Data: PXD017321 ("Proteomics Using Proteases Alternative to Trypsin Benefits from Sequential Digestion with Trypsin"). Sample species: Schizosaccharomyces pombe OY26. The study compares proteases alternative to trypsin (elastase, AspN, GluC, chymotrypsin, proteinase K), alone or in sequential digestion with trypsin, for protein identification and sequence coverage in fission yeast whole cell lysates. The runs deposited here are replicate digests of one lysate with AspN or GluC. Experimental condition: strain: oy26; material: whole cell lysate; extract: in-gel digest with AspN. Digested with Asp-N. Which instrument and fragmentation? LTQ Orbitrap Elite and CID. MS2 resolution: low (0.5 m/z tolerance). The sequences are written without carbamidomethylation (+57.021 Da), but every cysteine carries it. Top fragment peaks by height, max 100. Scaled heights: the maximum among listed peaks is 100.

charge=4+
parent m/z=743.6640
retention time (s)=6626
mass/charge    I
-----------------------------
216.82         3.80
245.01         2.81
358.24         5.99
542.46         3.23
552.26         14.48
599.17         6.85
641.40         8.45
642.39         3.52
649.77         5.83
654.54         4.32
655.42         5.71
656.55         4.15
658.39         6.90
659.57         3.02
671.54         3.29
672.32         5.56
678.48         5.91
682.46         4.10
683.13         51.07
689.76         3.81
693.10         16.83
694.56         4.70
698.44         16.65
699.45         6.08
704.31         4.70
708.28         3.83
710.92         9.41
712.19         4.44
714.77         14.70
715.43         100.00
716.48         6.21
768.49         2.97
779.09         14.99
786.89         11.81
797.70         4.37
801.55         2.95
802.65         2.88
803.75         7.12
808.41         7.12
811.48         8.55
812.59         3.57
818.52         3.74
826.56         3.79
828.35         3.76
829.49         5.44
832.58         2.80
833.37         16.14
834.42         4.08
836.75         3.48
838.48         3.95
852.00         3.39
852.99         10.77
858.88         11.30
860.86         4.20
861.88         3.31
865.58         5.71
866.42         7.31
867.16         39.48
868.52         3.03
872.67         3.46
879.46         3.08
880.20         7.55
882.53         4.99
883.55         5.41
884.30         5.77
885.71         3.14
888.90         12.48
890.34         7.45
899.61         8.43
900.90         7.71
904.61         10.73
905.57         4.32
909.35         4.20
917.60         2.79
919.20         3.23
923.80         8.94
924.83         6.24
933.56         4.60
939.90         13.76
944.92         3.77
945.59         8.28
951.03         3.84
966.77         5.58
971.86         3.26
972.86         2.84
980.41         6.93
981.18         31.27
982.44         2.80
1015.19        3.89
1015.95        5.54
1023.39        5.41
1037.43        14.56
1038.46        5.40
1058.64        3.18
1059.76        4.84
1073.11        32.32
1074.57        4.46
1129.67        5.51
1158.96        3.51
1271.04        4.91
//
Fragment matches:
715.43,y6
693.10,y13++
698.44,y6-NH3
1037.43,b18++
552.26,y15+++
939.90,y17-H2O++ or y17-NH3++
888.90,b15++
811.48,y7-NH3
641.40,y5-NH3
899.61,y8
658.39,y5
716.48,y6 M+1
699.45,y6-NH3 M+1
812.59,y7-NH3 M+1
642.39,y5-NH3 M+1
659.57,y5 M+1
245.01,b2
Proposed peptides:
  DEITYRLNALERLSTIALALGPERTR - 0.99
Mods: none | Formula: C129H219N39O41 | Matched intensity: 30% | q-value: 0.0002 | Organism: Schizosaccharomyces pombe | Measured neutral mass: 2970.627 Da